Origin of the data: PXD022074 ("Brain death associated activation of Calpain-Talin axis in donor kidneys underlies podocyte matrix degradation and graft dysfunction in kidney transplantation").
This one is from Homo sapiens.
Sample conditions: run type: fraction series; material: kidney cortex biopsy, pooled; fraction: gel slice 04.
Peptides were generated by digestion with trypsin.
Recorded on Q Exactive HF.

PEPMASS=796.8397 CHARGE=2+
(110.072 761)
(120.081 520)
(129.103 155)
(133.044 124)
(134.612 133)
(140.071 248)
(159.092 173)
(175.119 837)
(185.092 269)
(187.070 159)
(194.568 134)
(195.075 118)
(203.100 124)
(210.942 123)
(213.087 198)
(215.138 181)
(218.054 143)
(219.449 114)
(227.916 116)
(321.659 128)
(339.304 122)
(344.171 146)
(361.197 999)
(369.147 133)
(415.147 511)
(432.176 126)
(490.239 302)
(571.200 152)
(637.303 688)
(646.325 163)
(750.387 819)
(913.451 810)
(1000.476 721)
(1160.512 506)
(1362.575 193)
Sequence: ETSDC(+57.02)SYLFEWR
Certainty: near certain, 99%
Competing matches: none
Chemical formula: C70H97N17O24S | Precursor mass error: +2.2 ppm | Intensity explained: 68% | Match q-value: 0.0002 | Measured neutral mass: 1591.665 Da
Fragment assignments:
y1 175.119
y2 361.197
y3 490.239
y4 637.303
y5 750.387
y6 913.451
y7 1000.476
y8 1160.512
y10 1362.575
y2-17 344.171
b2-18 213.087
b4-18 415.147
a2 203.100
F immonium 120.081
W immonium 159.092